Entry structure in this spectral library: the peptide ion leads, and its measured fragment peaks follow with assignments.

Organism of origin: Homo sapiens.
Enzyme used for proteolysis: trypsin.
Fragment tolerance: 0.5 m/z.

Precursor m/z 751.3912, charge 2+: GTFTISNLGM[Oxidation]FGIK
317.2 5% "y3" / 389.3 6% "b4-18" / 407.2 5% "b4" / 464.3 14% "y4"
484.3 11% / 490.3 5% / 491.4 5% / 502.3 26% "b5-18"
520.3 6% "b5" / 571.3 6% / 589.4 6% "b6-18" / 602.4 8%
603.4 10% / 604.5 5% / 611.5 8% "y5" / 620.3 8%
663.6 5% / 668.4 60% "y6" / 669.4 14% "y6 isotope" / 672.6 11% "y12(2+)"
685.5 6% / 686.3 7% / 703.3 5% "b7-18" / 704.4 4%
710.6 6% / 711.6 5% / 717.5 4% / 719.6 9%
720.7 6% / 721.5 5% / 725.2 5% / 729.0 6%
732.5 14% / 733.6 35% / 734.6 8% / 737.4 5%
738.7 7% / 739.5 5% / 741.6 5% / 742.5 6% "precursor-18(2+)"
781.5 22% "y7" / 782.6 6% "y7 isotope" / 799.4 13% / 816.5 8% "b8-18"
817.5 14% "b8-17" / 834.5 11% "b8" / 835.5 4% "b8 isotope" / 856.6 5%
895.6 27% "y8" / 896.5 10% "y8 isotope" / 955.7 5% / 965.7 5%
982.6 100% "y9" / 983.6 37% "y9 isotope" / 1018.4 6% / 1021.5 5% "b10-17"
1038.5 7% "b10" / 1095.6 18% "y10" / 1096.7 5% "y10 isotope" / 1196.8 6% "y11"
1337.8 4% "b13-18" / 1338.8 5% "b13-17" / 1355.7 8% "b13" / 1356.8 5% "b13 isotope"
Probability correct: 99%

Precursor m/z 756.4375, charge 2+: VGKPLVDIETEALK
226.1 6% / 285.2 5% "b3" / 325.1 11% / 396.3 5%
424.3 9% / 490.2 8% / 492.3 5% / 495.4 6% "b5"
499.4 4% / 511.4 5% / 527.3 9% / 561.3 6% "y5"
573.4 5% / 589.5 4% / 591.3 9% "b11(2+)" / 594.4 19% "b6"
595.4 5% "b6 isotope" / 614.6 15% "y11(2+)" / 632.1 8% / 649.5 14%
657.5 6% / 669.8 6% / 678.5 24% "y12(2+)" / 689.1 7%
690.4 6% / 698.5 6% / 707.1 76% "y13(2+)" / 709.3 8% "b7"
710.4 5% "b7 isotope" / 720.6 12% / 721.5 4% / 733.4 4%
734.6 8% / 735.7 4% / 737.3 8% / 738.4 28%
739.1 13% / 743.7 5% / 746.6 10% / 747.5 8%
803.6 10% "y7" / 804.6 5% / 859.5 5% / 860.6 7%
900.5 55% / 901.5 17% / 918.5 21% "y8" / 919.5 7% "y8 isotope"
951.7 4% "b9" / 1001.7 25% / 1002.6 10% / 1017.6 11% "y9"
1018.6 5% "y9 isotope" / 1052.6 5% "b10" / 1060.7 5% / 1088.6 48%
1089.7 23% / 1130.7 5% "y10" / 1187.7 17% / 1188.8 9%
1227.7 100% "y11" / 1228.7 54% "y11 isotope" / 1315.8 9% / 1365.9 5% "b13"
Probability correct: 99%

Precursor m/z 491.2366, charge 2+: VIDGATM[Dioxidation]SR
175.2 2% / 185.2 17% "a2" / 213.1 14% "b2" / 244.1 2%
245.2 1% / 262.2 2% "y2" / 288.3 4% / 328.2 7% "b3"
343.2 4% / 373.2 2% / 375.3 4% / 376.3 3%
382.3 3% / 385.2 4% "b4" / 401.3 2% / 418.4 1%
419.3 2% / 420.3 1% / 425.3 4% "y3" / 426.4 2%
427.4 2% / 428.3 2% / 430.4 2% / 431.3 2%
432.5 2% / 433.4 1% / 436.1 1% / 438.3 1%
441.8 7% "y8(2+)" / 446.4 2% / 447.3 1% / 454.5 2%
455.3 3% / 456.3 7% "b5" / 457.4 2% "b5 isotope" / 458.4 3%
459.5 4% / 460.4 2% / 461.4 1% / 463.4 2%
468.4 3% / 469.4 2% / 470.3 1% / 472.4 17%
473.3 17% / 474.4 4% / 475.5 1% / 476.4 2%
478.6 3% / 481.5 19% / 482.4 24% "precursor-18(2+)" / 526.3 15% "y4"
557.3 2% / 589.4 1% / 597.4 4% "y5" / 654.4 15% "y6"
655.4 2% "y6 isotope" / 705.4 2% / 720.4 1% / 751.4 5% "y7-18"
767.3 2% / 769.4 100% "y7" / 770.4 14% "y7 isotope" / 882.5 2%
Probability correct: 90%

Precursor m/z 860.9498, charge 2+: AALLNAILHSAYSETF
465.3 27% "b5-18 or y4-18" / 481.2 11% / 483.3 11% "y4 or b5" / 535.2 11%
619.8 21% / 628.4 15% "y5-18" / 635.6 10% / 646.3 22% "y5"
650.5 11% "b7-17" / 654.7 23% / 663.4 13% / 664.2 11%
687.9 12% / 691.2 39% / 692.3 13% / 701.1 10%
710.3 11% / 719.1 27% / 722.2 13% / 743.4 13%
747.0 95% / 756.5 17% / 761.0 11% / 767.0 11%
768.1 15% / 769.4 32% / 770.1 26% / 774.7 13%
778.7 100% "b15(2+)" / 786.2 12% / 787.9 11% / 797.6 13%
803.5 25% / 804.7 12% / 814.5 12% / 815.2 19%
816.2 18% / 817.3 21% / 825.5 25% / 828.9 12%
829.6 11% / 833.9 14% / 837.7 11% / 840.8 11%
842.9 63% / 843.6 76% / 844.5 12% / 847.2 16%
848.4 15% / 851.9 22% / 923.9 11% / 977.6 22%
1075.7 58% "b11" / 1076.8 35% "b11 isotope" / 1090.7 48% / 1091.7 11%
1145.4 14% / 1238.9 93% "y11 or b12" / 1239.8 73% / 1307.9 11% "b13-18"
1308.9 11% "b13-18 isotope" / 1325.8 18% "b13" / 1326.8 15% "b13 isotope" / 1454.9 27% "b14"
Probability correct: 95%